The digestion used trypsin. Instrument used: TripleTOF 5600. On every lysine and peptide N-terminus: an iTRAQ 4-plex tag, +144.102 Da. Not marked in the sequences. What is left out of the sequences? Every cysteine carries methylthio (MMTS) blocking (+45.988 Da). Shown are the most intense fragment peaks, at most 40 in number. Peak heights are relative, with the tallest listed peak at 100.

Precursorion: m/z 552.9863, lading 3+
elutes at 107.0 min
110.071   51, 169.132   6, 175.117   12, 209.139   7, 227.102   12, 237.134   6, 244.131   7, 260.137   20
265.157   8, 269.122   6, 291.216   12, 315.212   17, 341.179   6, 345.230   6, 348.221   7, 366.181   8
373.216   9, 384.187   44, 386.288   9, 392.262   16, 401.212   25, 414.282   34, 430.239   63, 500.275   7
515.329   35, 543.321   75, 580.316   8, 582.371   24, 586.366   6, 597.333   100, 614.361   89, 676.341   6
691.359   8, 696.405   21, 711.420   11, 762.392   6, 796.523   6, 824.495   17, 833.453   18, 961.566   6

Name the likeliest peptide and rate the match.
DLGLAPIHVPVPER - near certain

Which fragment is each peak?
y1 at 175.117 | y3 at 401.212 | y4 at 500.275 | y5 at 597.333 | y6 at 696.405 | y7 at 833.453 | b1 at 260.137 | b2 at 373.216 | b3 at 430.239 | b4 at 543.321 | b5 at 614.361 | b6 at 711.420 | b7 at 824.495 | b8 at 961.566 | y3-NH3 at 384.187 | y5-NH3 at 580.316 | a2 at 345.230 | a4 at 515.329 | a5 at 586.366 | internal HV-CO at 209.139 | internal PE at 227.102 | internal HV at 237.134 | immonium H at 110.071

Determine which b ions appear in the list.
b1, b2, b3, b4, b5, b6, b7 and b8.

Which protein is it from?
Aconitate hydratase A (DN052_06115, A0A2W1K6Y0), residues 414 to 427 (not unique: other genes encoding it, 1).

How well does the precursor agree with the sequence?
With a calculated m/z of 552.9900, the error comes to -6.6 ppm.

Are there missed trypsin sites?
Zero missed sites.